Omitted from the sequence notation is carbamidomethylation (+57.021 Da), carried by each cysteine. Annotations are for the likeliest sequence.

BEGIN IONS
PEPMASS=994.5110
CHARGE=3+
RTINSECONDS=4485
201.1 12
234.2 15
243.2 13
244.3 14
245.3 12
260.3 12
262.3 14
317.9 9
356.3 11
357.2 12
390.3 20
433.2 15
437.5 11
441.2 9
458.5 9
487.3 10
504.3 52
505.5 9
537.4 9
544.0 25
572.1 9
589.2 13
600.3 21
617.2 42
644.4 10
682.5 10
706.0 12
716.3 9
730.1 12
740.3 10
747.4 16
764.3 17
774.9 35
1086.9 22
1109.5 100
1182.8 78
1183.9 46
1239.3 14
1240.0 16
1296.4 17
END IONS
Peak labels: {"y2 +LK": 260.3, "y10(2+)": 544.0, "y21(2+)": 1109.5, "y22(2+) +F": 1182.8, "y23(2+) +I": 1239.3, "y24(2+) +N": 1296.4, "b2 +NF": 262.3, "b3 +Q": 390.3, "b4 +N": 504.3, "b5 +I": 617.2, "b6 +F": 764.3, "y2-NH3": 243.2, "y3-H2O": 357.2, "b2-H2O": 244.3, "b4-NH3": 487.3, "b6-NH3": 747.4, "a2": 234.2, "b5-NH3 or y11(2+)": 600.3}
Possible peptides:
  NFQNIFPPSATLHLSNIPPSVSEDDLK isolated at M+1 (highly likely)
Intensity explained: 62%; Bonds covered: 7 of 26; From protein: Polypyrimidine tract-binding protein 1 (Ptbp1, P17225); Species: Mus musculus; Measured neutral mass: 2980.511 Da (M+1 peak); Residues the ladder does not order: N1-F2, P7-I17, P18-D25, L26-K27

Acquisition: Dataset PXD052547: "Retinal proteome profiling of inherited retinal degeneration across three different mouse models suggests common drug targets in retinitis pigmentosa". The sample was prepared from Mus musculus. The proteins underwent trypsin digestion. The instrument was Orbitrap Fusion Lumos, and the fragmentation method was HCD. Expect fragment mass errors of up to 0.5 m/z.